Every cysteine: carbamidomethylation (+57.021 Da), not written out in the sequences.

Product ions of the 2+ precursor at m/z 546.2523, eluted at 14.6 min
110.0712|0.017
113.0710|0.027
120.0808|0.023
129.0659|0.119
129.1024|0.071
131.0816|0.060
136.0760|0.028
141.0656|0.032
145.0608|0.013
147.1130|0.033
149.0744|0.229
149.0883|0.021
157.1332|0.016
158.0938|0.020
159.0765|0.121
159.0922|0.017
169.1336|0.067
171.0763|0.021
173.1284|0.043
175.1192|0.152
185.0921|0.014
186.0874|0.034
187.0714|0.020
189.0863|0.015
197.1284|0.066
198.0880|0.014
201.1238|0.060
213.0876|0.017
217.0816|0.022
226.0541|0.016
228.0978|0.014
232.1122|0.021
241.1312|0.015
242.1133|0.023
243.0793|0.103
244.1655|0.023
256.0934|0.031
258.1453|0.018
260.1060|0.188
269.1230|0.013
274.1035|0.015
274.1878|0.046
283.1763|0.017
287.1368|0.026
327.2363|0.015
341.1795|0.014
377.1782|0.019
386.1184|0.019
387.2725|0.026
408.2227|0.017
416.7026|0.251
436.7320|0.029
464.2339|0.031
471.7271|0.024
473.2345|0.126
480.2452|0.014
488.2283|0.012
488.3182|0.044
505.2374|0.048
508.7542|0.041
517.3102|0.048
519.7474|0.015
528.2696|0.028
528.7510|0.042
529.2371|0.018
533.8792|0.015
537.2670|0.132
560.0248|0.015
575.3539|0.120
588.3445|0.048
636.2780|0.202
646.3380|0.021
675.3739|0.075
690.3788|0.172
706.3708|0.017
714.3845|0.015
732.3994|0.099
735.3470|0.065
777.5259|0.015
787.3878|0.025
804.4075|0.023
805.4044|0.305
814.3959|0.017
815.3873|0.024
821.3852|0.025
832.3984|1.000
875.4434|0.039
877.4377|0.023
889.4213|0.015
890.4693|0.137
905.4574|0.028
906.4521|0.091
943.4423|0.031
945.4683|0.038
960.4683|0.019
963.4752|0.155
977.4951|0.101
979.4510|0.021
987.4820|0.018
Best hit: MQPVMQSDR
Confidence in the match: secure
Mods: none | Chemical formula: C43H74N14O15S2 | Calculated mass: 1090.4899 Da | Mass error: +0.1 ppm | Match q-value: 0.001 | Residues the ladder does not order: M1-Q2, S7-D8
Interpreted peaks:
- y1, 175.1192
- y3, 377.1782
- y4, 505.2374
- y5, 636.2780
- y6, 735.3470
- y7, 832.3984
- y7++, 416.7026
- b2, 260.1060
- y1-NH3, 158.0938
- y7-H2O, 814.3959
- y8-H2O++, 471.7271
- b2-NH3, 243.0793
- a2, 232.1122

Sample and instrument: This sample is of Mus musculus origin. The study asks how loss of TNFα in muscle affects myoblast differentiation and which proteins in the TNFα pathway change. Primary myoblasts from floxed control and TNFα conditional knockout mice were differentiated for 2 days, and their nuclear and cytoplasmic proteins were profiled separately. Recorded for this sample: material: primary myoblasts; genotype: floxed control (Tnf flox); time: 2 days differentiation; extract: cytoplasmic protein fraction. Protease: trypsin. Instrument: Orbitrap Exploris 480 (fragmentation by HCD).